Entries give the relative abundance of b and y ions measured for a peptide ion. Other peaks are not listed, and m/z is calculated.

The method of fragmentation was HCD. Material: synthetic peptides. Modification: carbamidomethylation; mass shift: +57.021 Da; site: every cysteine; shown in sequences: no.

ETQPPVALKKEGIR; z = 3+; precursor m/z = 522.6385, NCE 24
231.10 [3.0] (b2+)
359.16 [2.0] (b3+)
457.79 [3.0] (y8++)
555.85 [13.0] (y10++)
604.38 [100.0] (y11++)
668.41 [5.0] (y12++)

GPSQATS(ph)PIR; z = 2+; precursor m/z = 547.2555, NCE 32
155.08 [79.0] (b2+)
175.12 [52.0] (y1+)
242.11 [39.0] (b3+)
288.20 [4.0] (y2+)
370.17 [22.0] (b4+)
385.26 [100.0] (y3+)
426.70 [4.0] (y7++)
441.21 [9.0] (b5+)
518.74 [25.0] (y9++)
552.25 [15.0] (y4+)
653.30 [35.0] (y5+)
724.34 [92.0] (y6+)
852.40 [9.0] (y7+)
939.43 [80.0] (y8+)

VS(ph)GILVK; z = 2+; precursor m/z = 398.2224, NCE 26
147.11 [53.0] (y1+)
236.68 [2.0] (y4++)
246.18 [48.0] (y2+)
267.07 [17.0] (b2+)
324.10 [2.0] (b3+)
359.27 [56.0] (y3+)
437.18 [14.0] (b4+)
472.35 [8.0] (y4+)
529.37 [56.0] (y5+)
550.26 [10.0] (b5+)
649.33 [1.0] (b6+)
696.37 [100.0] (y6+)

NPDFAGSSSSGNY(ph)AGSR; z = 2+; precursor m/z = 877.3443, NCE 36
175.12 [25.0] (y1+)
212.10 [89.0] (b2+)
262.15 [10.0] (y2+)
319.17 [11.0] (y3+)
327.13 [36.0] (b3+)
390.21 [25.0] (y4+)
474.20 [23.0] (b4+)
633.24 [12.0] (y5+)
747.28 [8.0] (y6+)
804.30 [52.0] (y7+)
891.34 [52.0] (y8+)
978.37 [51.0] (y9+)
1065.40 [51.0] (y10+)
1152.43 [41.0] (y11+)
1209.45 [100.0] (y12+)
1280.49 [60.0] (y13+)
1427.56 [12.0] (y14+)

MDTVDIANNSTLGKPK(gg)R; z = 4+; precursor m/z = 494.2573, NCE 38
175.12 [21.0] (y1+)
247.07 [21.0] (b2+)
257.66 [3.0] (y3++)
321.71 [5.0] (y4++)
348.12 [24.0] (b3+)
350.22 [9.0] (y5++)
406.76 [15.0] (y6++)
417.26 [4.0] (y2+)
447.19 [5.0] (b4+)
457.28 [16.0] (y7++)
500.80 [13.0] (y8++)
514.31 [100.0] (y3+)
557.82 [12.0] (y9++)
562.22 [28.0] (b5+)
614.84 [12.0] (y10++)
642.40 [13.0] (y4+)
650.36 [6.0] (y11++)
675.30 [3.0] (b6+)
699.43 [81.0] (y5+)
812.51 [32.0] (y6+)
913.56 [17.0] (y7+)
1000.59 [10.0] (y8+)

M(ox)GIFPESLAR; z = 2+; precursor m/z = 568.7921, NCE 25
175.12 [2.0] (y1+)
205.06 [19.0] (b2+)
246.16 [2.0] (y2+)
318.15 [100.0] (b3+)
336.69 [6.0] (y6++)
410.22 [6.0] (y7++)
446.27 [4.0] (y4+)
465.22 [14.0] (b4+)
575.31 [3.0] (y5+)
672.37 [82.0] (y6+)
819.44 [88.0] (y7+)
932.52 [6.0] (y8+)
989.54 [4.0] (y9+)